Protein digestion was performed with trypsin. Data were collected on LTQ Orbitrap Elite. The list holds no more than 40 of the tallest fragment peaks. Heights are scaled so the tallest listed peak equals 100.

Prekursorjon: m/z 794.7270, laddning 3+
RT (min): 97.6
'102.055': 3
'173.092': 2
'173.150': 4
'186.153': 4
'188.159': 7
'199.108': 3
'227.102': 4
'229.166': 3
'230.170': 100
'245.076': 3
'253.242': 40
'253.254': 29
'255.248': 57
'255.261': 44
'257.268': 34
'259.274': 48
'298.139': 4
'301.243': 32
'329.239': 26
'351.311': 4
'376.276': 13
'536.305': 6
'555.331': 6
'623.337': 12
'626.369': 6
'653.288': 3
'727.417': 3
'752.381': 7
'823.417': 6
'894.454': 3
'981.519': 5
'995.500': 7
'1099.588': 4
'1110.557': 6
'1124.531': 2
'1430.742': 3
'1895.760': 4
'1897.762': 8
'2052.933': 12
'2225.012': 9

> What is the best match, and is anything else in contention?
* (+229.16)-VPEATRDEMETAAESC(+57.02)K(+229.16) | very high, 99%

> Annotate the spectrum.
376.276,y1
536.305,y2
623.337,y3
752.381,y4
823.417,y5
894.454,y6
995.500,y7
329.239,b1
555.331,b3
626.369,b4
727.417,b5
981.519,b7-NH3
1110.557,b8-NH3
301.243,a1
298.139,internal PEA
102.055,E immonium
230.170,cleaved tag